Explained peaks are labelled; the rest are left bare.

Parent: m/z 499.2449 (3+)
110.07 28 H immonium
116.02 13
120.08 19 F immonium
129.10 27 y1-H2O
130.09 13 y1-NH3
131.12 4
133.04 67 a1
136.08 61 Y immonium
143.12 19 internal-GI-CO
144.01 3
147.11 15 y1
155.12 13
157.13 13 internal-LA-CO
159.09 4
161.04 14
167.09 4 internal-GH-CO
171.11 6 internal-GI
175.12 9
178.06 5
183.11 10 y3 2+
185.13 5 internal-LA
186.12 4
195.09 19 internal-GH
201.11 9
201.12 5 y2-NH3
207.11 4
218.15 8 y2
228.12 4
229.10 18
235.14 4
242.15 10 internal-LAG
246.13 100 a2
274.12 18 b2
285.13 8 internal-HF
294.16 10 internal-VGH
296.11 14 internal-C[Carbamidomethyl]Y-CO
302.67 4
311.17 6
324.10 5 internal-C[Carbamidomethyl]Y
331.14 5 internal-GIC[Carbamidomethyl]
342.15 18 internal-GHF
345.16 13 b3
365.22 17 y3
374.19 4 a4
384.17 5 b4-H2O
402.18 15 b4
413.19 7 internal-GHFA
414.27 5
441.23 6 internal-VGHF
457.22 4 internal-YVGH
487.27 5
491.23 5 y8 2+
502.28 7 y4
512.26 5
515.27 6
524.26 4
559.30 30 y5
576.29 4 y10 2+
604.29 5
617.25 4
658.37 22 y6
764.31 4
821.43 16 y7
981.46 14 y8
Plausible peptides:
  C[Carbamidomethyl]LAGIC[Carbamidomethyl]YVGHFAK	near certain
Cleavages seen: 11 of 12; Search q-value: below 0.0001; From protein: Synaptic glycoprotein sc2 (EmuJ_001150000, A0A068YFZ0); Residues: 130-142; Taxon: Echinococcus multilocularis; Residues the ladder does not order: C1-L2

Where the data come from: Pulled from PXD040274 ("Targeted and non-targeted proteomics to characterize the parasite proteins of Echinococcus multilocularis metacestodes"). The sample originates from Echinococcus multilocularis. Recorded for this sample: material: metacestode vesicle tissue; method: nanoLC C18, Q Exactive, data-dependent label-free. Enzyme used for proteolysis: trypsin. Peptides were fragmented with HCD.